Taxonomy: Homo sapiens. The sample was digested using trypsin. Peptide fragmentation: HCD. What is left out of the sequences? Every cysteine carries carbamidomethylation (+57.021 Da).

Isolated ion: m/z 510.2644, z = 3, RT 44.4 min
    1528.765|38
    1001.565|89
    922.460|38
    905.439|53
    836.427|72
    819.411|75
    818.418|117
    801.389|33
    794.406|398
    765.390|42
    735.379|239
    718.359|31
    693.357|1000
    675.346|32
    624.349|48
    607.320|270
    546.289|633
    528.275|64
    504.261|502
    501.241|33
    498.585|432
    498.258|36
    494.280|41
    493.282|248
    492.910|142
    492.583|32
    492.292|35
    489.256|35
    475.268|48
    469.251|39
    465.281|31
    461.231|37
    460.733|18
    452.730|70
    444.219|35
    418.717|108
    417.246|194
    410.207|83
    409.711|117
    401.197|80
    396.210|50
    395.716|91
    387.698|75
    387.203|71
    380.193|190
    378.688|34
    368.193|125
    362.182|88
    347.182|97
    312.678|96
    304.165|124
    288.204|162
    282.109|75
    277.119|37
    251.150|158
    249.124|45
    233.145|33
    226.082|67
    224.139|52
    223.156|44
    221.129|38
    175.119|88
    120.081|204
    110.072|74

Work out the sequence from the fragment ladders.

The neutral mass calculated from the precursor m/z 510.2644 and charge 3+ is 1527.771 Da.

From a start of water plus a proton (19.018), the y ions read from the C-terminal end:
y1 175.119: +156.101 = R
y2 288.204: +113.085 = L/I
y3 417.246: +129.042 = E
y4 546.289: +129.043 = E
y5 693.357: +147.068 = F
y6 794.406: +101.049 = T
y7 922.460: +128.054 = Q
Spacing between the final y ion and MH+: 606.32 = a gap, left open

For the b series, read from the N-terminus and start from a proton (1.007):
b2 251.150: +250.143 = a gap that may be H + L/I (this step gives no order)
b3 380.193: +129.043 = tentatively E
b4 493.282: +113.089 = L/I
b5 607.320: +114.038 = N
b6 735.379: +128.059 = Q
b7 836.427: +101.048 = T

Reading, N- to C-terminus: <gap 250.143><gap 129.043>LNQTFEELR (unresolved stretches are given as masses). L stands for leucine or isoleucine, which have the same mass.

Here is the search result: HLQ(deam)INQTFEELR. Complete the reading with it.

Gap 250.143 -> HL (250.143)
Gap 129.043 -> Q(deam) (129.043)
Whole peptide: calculated 1527.768 Da, measured 1527.771.

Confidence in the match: very strong
Interpreted peaks: 175.119 -> y1 +R, 288.204 -> y2 +L, 417.246 -> y3 +E, 546.289 -> y4 +E, 693.357 -> y5 +F, 347.182 -> y5++, 794.406 -> y6 +T, 922.460 -> y7 +Q, 251.150 -> b2 +HL, 380.193 -> b3 +Q(deam), 493.282 -> b4 +I, 607.320 -> b5 +N, 304.165 -> b5++, 735.379 -> b6 +Q, 368.193 -> b6++, 836.427 -> b7 +T, 418.717 -> b7++, 528.275 -> y4-H2O, 675.346 -> y5-H2O, 905.439 -> y7-NH3, 452.730 -> y7-H2O++, 362.182 -> b3-H2O, 475.268 -> b4-H2O, 718.359 -> b6-NH3, 818.418 -> b7-H2O, 409.711 -> b7-H2O++, 410.207 -> b7-NH3++, 223.156 -> a2, 465.281 -> a4, 504.261 -> precursor-H2O+++, 221.129 -> internal TF-CO, 249.124 -> internal TF, 277.119 -> internal FE, 110.072 -> immonium H, 120.081 -> immonium F